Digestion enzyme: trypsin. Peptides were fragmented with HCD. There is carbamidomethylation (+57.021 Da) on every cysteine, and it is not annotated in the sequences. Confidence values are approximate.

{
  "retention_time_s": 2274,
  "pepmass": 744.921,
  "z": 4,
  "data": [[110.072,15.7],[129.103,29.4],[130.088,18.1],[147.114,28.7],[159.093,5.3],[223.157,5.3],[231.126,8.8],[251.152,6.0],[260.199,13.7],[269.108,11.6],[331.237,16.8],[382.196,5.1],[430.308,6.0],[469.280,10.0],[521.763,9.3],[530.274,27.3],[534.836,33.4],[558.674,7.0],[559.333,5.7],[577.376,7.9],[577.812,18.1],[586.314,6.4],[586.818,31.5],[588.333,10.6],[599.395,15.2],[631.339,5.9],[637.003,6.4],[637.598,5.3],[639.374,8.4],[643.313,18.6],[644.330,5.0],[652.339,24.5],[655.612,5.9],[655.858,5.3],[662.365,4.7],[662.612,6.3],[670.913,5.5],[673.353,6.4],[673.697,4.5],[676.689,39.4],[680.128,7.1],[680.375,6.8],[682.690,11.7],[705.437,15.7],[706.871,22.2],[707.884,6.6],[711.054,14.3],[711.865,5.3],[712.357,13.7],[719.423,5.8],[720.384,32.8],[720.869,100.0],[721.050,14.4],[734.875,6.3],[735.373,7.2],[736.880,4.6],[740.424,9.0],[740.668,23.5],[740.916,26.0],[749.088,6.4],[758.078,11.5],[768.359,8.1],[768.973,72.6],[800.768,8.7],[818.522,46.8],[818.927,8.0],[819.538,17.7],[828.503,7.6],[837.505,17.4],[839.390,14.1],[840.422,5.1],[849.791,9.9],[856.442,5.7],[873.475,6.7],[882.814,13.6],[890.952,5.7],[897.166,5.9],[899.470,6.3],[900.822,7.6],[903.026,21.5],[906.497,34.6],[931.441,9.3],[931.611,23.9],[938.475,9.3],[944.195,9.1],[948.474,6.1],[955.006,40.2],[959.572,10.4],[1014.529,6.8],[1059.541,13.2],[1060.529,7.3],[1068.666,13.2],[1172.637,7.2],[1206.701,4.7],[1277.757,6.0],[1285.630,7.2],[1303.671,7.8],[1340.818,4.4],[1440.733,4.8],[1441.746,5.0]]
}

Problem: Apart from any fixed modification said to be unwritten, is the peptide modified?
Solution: No, none.

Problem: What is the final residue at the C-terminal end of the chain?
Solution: That is lysine (K).

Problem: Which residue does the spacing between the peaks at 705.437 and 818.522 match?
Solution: The gap amounts to 113.085; the matching residue is leucine or isoleucine (L/I) at residue mass 113.084.

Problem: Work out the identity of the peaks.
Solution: 147.114 (y1 +K), 260.199 (y2 +I), 331.237 (y3 +A), 430.308 (y4 +V), 577.376 (y5 +F), 705.437 (y6 +Q), 818.522 (y7 +L), 931.611 (y8 +I), 1068.666 (y9 +H), 534.836 (y9^2+), 1340.818 (y12 +SGK), 670.913 (y12^2+), 768.973 (y14^2+ +PV), 837.505 (y15^2+ +H), 558.674 (y15^3+), 903.026 (y16^2+ +M), 959.572 (y17^2+ +I), 586.314 (b4), 673.353 (b5 +S), 931.441 (b8 +SGN), 1059.541 (b9 +K), 530.274 (b9^2+), 1172.637 (b10 +I), 586.818 (b10^2+), 1303.671 (b11 +M), 652.339 (b11^2+), 1440.733 (b12 +H), 720.869 (b12^2+), 818.927 (b14^2+ +PV), 890.952 (b16^2+ +SG), 955.006 (b17^2+ +K), 637.003 (b17^3+), 682.690 (b18^3+ +H), 720.384 (b19^3+ +I), 758.078 (b20^3+ +L), 800.768 (b21^3+ +Q), 849.791 (b22^3+ +F), 882.814 (b23^3+ +V), 906.497 (b24^3+ +A), 944.195 (b25^3+ +I), 129.103 (y1-H2O), 130.088 (y1-NH3), 828.503 (y15-H2O^2+), 521.763 (b9-NH3^2+), 577.812 (b10-H2O^2+), 711.865 (b12-H2O^2+), 712.357 (b12-NH3^2+), 1014.529 (b18-H2O^2+), 740.424 (p-H2O^4+), 740.668 (p-NH3^4+), 223.157 (int HI-CO), 251.152 (int HI), 269.108 (int MH), 382.196 (int IMH), 469.280 (int PVSGK), 110.072 (imm. H), 159.093 (imm. W), 740.916 (p-NH3^4+ iso1), 1441.746 (b12 iso1)

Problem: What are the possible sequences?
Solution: WKRDSSGNKIMHPVSGKHILQFVAIK, 99%

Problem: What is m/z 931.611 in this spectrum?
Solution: m/z 931.611 is y8: the last 8 residues (ILQFVAIK), charge 1+.

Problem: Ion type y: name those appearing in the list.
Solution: y1, y2, y3, y4, y5, y6, y7, y8, y9, y12, y14, y15, y16 and y17.

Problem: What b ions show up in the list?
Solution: b4, b5, b8, b9, b10, b11, b12, b14, b16, b17, b18, b19, b20, b21, b22, b23, b24 and b25.

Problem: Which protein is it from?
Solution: ADP-ribose pyrophosphatase, mitochondrial (NUDT9, Q9BW91), residues 178 to 203.